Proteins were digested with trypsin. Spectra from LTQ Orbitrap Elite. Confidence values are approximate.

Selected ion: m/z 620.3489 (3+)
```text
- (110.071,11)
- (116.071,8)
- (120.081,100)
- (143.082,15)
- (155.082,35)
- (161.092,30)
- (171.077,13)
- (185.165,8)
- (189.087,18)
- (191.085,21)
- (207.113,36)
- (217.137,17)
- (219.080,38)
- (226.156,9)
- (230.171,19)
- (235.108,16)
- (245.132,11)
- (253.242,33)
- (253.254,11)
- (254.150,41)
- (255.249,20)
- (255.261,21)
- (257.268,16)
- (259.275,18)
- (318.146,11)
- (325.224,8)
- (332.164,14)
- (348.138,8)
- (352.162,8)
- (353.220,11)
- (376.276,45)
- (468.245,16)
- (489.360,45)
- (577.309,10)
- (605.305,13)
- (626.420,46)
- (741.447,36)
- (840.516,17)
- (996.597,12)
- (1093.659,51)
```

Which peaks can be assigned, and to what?
110.071,Imm-H
120.081,Imm-F
155.082,internal-PG
161.092,a2+
171.077,b2-H2O+
189.087,b2+
191.085,internal-SM-CO
207.113,internal-SF-CO
217.137,internal-ML-CO
219.080,internal-SM
230.171,whole tag
235.108,internal-SF
245.132,internal-ML
254.150,internal-VPG
318.146,b3-H2O+
332.164,internal-SML
352.162,internal-VDH
353.220,internal-VPGV
376.276,y1+
468.245,internal-PGVVD
489.360,y2+
605.305,internal-PGVVDH
626.420,y3+
741.447,y4+
840.516,y5+
996.597,y7+
1093.659,y8+

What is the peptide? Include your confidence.
TSFSMLVPGVVDHLK[TMT6plex]
Probability correct: 0.99

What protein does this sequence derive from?
Isochorismatase-like domain-containing protein (MGAL_10B002478, A0A8B6G0L8), residues 80 to 94.

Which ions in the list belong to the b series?
b2.